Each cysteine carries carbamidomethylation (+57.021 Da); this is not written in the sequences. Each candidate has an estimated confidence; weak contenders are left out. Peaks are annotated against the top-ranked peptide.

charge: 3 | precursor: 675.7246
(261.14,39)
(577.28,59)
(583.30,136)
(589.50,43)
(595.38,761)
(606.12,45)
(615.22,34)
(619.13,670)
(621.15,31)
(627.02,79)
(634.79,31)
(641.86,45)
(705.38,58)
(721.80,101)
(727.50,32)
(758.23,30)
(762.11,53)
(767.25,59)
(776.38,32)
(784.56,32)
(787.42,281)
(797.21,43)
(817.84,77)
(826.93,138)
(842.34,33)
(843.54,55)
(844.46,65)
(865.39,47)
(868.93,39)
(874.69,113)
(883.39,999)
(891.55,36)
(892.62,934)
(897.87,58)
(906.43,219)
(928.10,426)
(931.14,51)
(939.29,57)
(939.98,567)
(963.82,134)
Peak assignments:
m/z 883.39: b17 2+
m/z 939.98: b18 2+
m/z 906.43: y17 2+
m/z 826.93: y15 2+ or b16 2+
m/z 261.14: y2
m/z 784.56: b8
m/z 727.50: b14 2+
First choice: LTSAIKVALQNKEGPTLIE (almost certain)
Elemental formula: C90H157N23O29
Mass error: +0.1 ppm
Explained intensity: 30%
Organism: Schizosaccharomyces pombe
Observed mass: 2024.152 Da

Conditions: Source organism: Schizosaccharomyces pombe OY26. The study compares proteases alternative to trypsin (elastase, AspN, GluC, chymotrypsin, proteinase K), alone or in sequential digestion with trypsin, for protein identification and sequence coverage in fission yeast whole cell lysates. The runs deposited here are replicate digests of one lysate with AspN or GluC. Sample details: strain: oy26; material: whole cell lysate; extract: in-gel digest with GluC. The peptides result from digestion with Glu-C. Mass spectrometer: LTQ Orbitrap Elite. Fragmentation method: CID. Fragment m/z values are accurate only to about 0.5.